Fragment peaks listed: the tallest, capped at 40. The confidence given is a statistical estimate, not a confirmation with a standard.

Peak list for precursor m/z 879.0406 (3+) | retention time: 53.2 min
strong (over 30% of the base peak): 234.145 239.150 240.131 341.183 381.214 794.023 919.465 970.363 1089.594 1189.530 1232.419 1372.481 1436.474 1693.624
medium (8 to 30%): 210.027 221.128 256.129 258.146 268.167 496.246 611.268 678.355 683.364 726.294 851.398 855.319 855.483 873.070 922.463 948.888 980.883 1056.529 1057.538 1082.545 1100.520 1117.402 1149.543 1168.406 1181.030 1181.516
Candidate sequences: {"GISTSAASPAVGTVGM[Oxidation]DM[Oxidation]DEDDDFSK": "90%"}
Chemical formula: C106H167N27O47S2
Precursor mass error: +1.9 ppm
Share of listed intensity explained: 53%
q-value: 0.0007
Protein's organism: Homo sapiens
Measured neutral mass: 2634.100 Da
Assigned peaks: y2 (234.145); b3-H2O (240.131); ASP internal (256.129); b3 (258.146); PAV internal (268.167); b4-H2O (341.183); y3 (381.214); y4 (496.246); y5 (611.268); y6 (726.294); y18-CH4SO++ (948.888); y8 (970.363); y18++ (980.883); b13-H2O (1082.545); y9 (1117.402); y10 (1232.419); y12-CH4SO (1372.481); y12 (1436.474); y15 (1693.624)

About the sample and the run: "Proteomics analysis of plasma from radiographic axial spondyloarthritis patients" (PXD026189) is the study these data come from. Sample organism: Homo sapiens. Sample details: material: depleted plasma; treatment: adalimumab; clinical group: axial spondyloarthritis, non-responder. Digested with trypsin. Spectrometer: Q Exactive HF.